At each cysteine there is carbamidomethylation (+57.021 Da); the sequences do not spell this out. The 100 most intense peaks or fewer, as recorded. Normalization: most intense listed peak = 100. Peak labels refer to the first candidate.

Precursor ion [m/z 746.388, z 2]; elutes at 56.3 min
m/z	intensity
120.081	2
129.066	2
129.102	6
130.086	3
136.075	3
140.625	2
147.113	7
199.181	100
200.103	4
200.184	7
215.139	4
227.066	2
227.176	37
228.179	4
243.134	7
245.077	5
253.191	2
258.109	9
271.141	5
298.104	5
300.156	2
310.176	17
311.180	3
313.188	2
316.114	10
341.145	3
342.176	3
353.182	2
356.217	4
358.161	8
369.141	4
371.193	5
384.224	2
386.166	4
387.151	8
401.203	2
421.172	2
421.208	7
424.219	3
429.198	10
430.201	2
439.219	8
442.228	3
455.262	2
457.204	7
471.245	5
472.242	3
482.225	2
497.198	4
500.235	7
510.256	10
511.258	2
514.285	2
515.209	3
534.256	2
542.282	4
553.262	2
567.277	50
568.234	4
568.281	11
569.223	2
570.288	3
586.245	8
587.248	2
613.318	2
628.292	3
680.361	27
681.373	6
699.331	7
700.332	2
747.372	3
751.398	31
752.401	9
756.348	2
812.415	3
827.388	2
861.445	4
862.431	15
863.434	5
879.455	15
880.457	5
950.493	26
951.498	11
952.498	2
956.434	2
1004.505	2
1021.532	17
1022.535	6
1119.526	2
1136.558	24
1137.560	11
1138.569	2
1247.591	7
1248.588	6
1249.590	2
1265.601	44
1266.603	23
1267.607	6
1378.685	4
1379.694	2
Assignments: y1 +K 147.113 | y2 +Y 310.176 | y3 +E 439.219 | y4 +A 510.256 | y5 +G 567.277 | y6 +I 680.361 | y7 +A 751.398 | y8 +Q 879.455 | y9 +A 950.493 | y10 +A 1021.532 | y11 +D 1136.558 | y12 +E 1265.601 | y13 +I 1378.685 | b2 +II 227.176 | b3 +E 356.217 | b4 +D 471.245 | b5 +A 542.282 | b6 +A 613.318 | b8 +QA 812.415 | y1-18 129.102 | y1-17 130.086 | y3-18 421.208 | y8-18 861.445 | y8-17 862.431 | y10-17 1004.505 | y11-17 1119.526 | y12-18 1247.591 | a2 199.181 | a5 514.285 | internal GA 129.066 | internal AQ 200.103 | internal IE-28 215.139 | internal ED-18 227.066 | internal IE 243.134 | internal ED 245.077 | internal DAA 258.109 | internal AAQ 271.141 | internal EDA-18 298.104 | internal QAI 313.188 | internal EDA 316.114 | internal AAQA 342.176 | internal IED 358.161 | internal IGAE 371.193 | internal AQAI 384.224 | internal DAAQ 386.166 | internal EDAA 387.151 | internal GAEY 421.172 | internal IEDA 429.198 | Imm-Y 136.075 | a2 M+1 200.184 | b2 M+1 228.179 | y2 M+1 311.180 | internal IEDA M+1 430.201 | y4 M+1 511.258 | y5 M+1 568.281 | y7 M+1 752.401 | y8-17 M+1 863.434 | y8 M+1 880.457 | y9 M+1 951.498 | y9 M+2 952.498 | y10 M+1 1022.535 | y11 M+1 1137.560 | y11 M+2 1138.569 | y12-18 M+1 1248.588 | y12-18 M+2 1249.590 | y12 M+1 1266.603 | y12 M+2 1267.607 | y13 M+1 1379.694
First choice: IIEDAAQAIGAEYK (99%)
Mods: none | Chemical formula: C66H106N16O23 | Monoisotopic mass: 1490.7617 Da | Protein: Aminotransferase class I/II-fold pyridoxal phosphate-dependent enzyme (GQ588_13355, A0A857DMF5) | Taxon: Dehalobacter restrictus

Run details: The biological source of the sample is Dehalobacter restrictus. The proteins were cleaved with trypsin. Which instrument and fragmentation? Orbitrap Exploris 480 and HCD.